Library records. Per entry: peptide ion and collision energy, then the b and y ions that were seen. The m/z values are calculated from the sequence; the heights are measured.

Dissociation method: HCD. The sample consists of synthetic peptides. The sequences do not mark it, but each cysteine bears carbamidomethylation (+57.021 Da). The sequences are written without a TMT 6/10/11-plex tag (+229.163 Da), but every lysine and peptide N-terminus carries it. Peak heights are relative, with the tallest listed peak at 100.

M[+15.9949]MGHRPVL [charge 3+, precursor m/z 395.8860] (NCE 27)
132.102 71 y1
231.170 9 y2
311.195 55 y5(2+)
328.223 22 y3
339.706 12 y6(2+)
351.667 10 b4(2+)
377.206 95 b1
405.226 7 y7(2+)
429.717 60 b5(2+)
478.244 17 b6(2+)
484.324 76 y4
508.246 12 b2
527.778 100 b7(2+)
565.268 23 b3
621.383 63 y5
678.405 30 y6
809.445 3 y7

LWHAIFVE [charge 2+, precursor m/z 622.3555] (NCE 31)
148.060 3 y1
247.129 5 y2
343.254 2 b1
369.218 100 b4(2+)
394.197 3 y3
425.760 75 b5(2+)
499.295 48 b6(2+)
529.334 4 b2
548.829 7 b7(2+)
666.393 9 b3
737.430 15 b4
850.514 12 b5
997.582 3 b6

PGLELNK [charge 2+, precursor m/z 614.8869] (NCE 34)
327.223 6 b1
376.276 68 y1
384.244 47 b2
490.319 63 y2
497.328 60 b3
603.403 94 y3
626.371 100 b4
732.445 52 y4
739.455 25 b5
845.529 15 y5
853.498 19 b6
902.551 21 y6